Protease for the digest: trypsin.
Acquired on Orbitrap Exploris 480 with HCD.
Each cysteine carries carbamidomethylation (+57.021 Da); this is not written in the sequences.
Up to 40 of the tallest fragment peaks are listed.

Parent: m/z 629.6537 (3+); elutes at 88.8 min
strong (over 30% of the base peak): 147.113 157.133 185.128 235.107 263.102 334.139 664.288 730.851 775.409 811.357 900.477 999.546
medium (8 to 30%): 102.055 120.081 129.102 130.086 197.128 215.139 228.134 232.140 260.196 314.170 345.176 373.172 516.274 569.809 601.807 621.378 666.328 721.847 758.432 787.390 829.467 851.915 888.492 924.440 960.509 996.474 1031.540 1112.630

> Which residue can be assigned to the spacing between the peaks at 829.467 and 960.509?
The spacing of 131.042 matches methionine (M), whose residue mass is 131.040.

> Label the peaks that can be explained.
{"y2+": 232.140, "y5+": 621.378, "y6+": 758.432, "y7+": 829.467, "y8+": 960.509, "y9+": 1031.540, "y9++": 516.274, "y11++": 601.807, "y12++": 666.328, "y13++": 730.851, "y14++": 787.390, "y15++": 851.915, "b2+": 185.128, "b3+": 314.170, "y13-H2O++": 721.847, "a2+": 157.133, "Imm-E": 102.055}

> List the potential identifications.
1) AIEIEEGNAMAHYLLGR | 0.99
Probably co-isolated: DFALFTDTDGR, 2+, precursor 629.29. Ions: b2+ 263.102, b3+ 334.139, y6+ 664.288, y7+ 811.357, y8+ 924.440